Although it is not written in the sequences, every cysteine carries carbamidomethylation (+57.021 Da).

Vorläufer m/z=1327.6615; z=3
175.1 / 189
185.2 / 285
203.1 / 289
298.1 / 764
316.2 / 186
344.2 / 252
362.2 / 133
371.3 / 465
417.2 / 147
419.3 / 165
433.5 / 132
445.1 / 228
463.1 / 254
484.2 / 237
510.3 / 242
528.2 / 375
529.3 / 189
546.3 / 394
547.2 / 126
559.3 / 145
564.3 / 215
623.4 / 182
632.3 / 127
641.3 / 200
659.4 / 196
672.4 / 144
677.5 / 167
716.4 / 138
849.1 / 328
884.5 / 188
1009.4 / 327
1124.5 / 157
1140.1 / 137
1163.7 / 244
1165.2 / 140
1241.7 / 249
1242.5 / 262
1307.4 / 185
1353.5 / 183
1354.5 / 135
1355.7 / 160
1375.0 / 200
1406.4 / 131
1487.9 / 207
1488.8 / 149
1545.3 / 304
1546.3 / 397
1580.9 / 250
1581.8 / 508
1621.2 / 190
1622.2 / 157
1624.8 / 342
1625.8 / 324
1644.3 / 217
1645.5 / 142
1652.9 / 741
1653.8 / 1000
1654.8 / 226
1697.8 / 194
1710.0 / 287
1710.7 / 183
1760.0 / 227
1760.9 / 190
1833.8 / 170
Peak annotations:
- 175.1: y1
- 203.1: b2
- 298.1: b3-H2O
- 316.2: b3
- 371.3: y3
- 445.1: b4-H2O
- 463.1: b4
- 484.2: y4
- 546.3: b5-H2O
- 547.2: b5-H2O iso1
- 564.3: b5
- 659.4: b6-H2O
- 677.5: b6 or y11(2+)
- 716.4: b7-H2O
- 849.1: y14(2+)
- 884.5: y15(2+)
- 1009.4: y8
- 1124.5: y9
- 1140.1: y31(3+)
- 1163.7: y20(2+)
- 1241.7: y22(2+)
- 1353.5: y11
- 1354.5: y11 iso1
- 1355.7: y24(2+)
- 1406.4: y25(2+)
- 1487.9: y26(2+)
- 1545.3: y27(2+)
- 1580.9: y28(2+)
- 1581.8: y13-H2O
- 1624.8: y29(2+)
- 1652.9: y30(2+)
- 1760.0: y32(2+)
- 1833.8: y33(2+)
Call: TTIFTLGSADYTVEGVAMKLDAPVFTQDNYTM[Oxidation]LPVR (99%)
PTMs: oxidation on M32
Elemental formula: C178H278N42O57S2
Backbone bonds with an ion: 21 of 35
From protein: Copper amine oxidase domain protein (HMPREF0389_01225, D6GSY8)
Measured neutral mass: 3979.963 Da
Residues the ladder does not order: V13-E14, G15-V16, A17-D21, P23-F25, T26-Q27, N29-M32, P34-V35

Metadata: The material is from Filifactor alocis. Conditions of this sample: material: cells; medium: fastidious anaerobe agar; time: 3 days; extract: tryptic digest (PreOmics iST). The proteins were cleaved with trypsin. Peptides were fragmented with HCD and the spectra were recorded on Orbitrap Fusion. MS2 resolution: low (0.5 m/z tolerance).